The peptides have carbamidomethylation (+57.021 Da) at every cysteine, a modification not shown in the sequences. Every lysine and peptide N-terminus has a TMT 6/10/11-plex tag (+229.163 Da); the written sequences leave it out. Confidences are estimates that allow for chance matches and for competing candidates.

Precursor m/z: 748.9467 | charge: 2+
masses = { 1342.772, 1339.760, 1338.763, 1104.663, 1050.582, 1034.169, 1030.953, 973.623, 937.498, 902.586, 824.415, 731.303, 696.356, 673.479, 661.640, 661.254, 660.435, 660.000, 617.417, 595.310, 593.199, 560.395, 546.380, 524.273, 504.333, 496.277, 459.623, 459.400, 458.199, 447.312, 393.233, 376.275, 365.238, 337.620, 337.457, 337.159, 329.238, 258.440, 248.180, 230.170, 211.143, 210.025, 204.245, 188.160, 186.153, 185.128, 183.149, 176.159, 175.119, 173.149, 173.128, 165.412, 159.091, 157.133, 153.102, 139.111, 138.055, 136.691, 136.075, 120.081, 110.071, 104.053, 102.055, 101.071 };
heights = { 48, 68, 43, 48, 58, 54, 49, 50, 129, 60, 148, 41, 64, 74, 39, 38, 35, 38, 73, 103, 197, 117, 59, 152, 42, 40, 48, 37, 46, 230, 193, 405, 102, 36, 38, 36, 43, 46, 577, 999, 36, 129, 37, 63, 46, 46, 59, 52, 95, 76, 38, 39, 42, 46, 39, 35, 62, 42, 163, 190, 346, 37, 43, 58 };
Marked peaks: {"y1 +K": 376.28, "y2 +A": 447.31, "y3 +L": 560.40, "y4 +L": 673.48, "y6 +TQ": 902.59, "y7 +A": 973.62, "y8 +M": 1104.66, "b1 +Y": 393.23, "b2 +M": 524.27, "b3 +A": 595.31, "b4 +T": 696.36, "b5 +Q": 824.42, "b6 +L": 937.50, "b7 +L": 1050.58, "a1": 365.24, "a2": 496.28, "Q immonium": 101.07, "M immonium": 104.05, "Y immonium": 136.08, "cleaved tag": 230.17}
Rank 1: YMATQLLAK
Assignment confidence: 99%
PTMs: only the fixed ones
Precursor mass error: -3.3 ppm
Share of listed intensity explained: 50%
Bond coverage: 8 of 8
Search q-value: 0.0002
Source protein: [F-actin]-monooxygenase MICAL3 (Mical3, Q8CJ19)
Location: 724-732
Measured neutral mass: 1495.879 Da

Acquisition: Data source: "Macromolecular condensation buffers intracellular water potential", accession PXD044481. Sample species: Mus musculus. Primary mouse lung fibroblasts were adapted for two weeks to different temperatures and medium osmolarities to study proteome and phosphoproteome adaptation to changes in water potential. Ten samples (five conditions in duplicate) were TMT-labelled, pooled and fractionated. The sample: material: primary lung fibroblasts; tmt channels: control, hypoosmotic, hyperosmotic, low temperature, high temperature (duplicates) mixed in one run. The proteins had been digested by trypsin. Fragmentation: HCD; instrument: Q Exactive.